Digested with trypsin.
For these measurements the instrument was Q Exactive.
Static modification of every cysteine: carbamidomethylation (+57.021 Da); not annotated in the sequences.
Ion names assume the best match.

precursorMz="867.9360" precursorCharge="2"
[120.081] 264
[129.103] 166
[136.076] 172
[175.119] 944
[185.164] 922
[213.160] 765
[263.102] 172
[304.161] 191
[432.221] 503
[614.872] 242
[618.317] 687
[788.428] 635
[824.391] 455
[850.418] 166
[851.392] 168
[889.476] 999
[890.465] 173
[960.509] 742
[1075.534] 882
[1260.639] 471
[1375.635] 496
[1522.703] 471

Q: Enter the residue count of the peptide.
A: The peptide is 16 residues long.

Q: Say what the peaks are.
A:
y8 889.476
y1 175.119
a2 185.164
y10 1075.534
b2 213.160
y9 960.509
y5 618.317
y7 788.428
y3 432.221
y13 1375.635
y14 1522.703
y12 1260.639
imm. F 120.081
y2 304.161
int FD 263.102

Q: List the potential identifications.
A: VLFDGQDATGLSVQER
P(correct): 0.99

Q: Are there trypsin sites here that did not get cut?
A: The peptide contains none.

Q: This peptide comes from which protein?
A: Sulfate ABC transporter, ATPase subunit (Pden_4341, A1BA61), residues 59 to 74.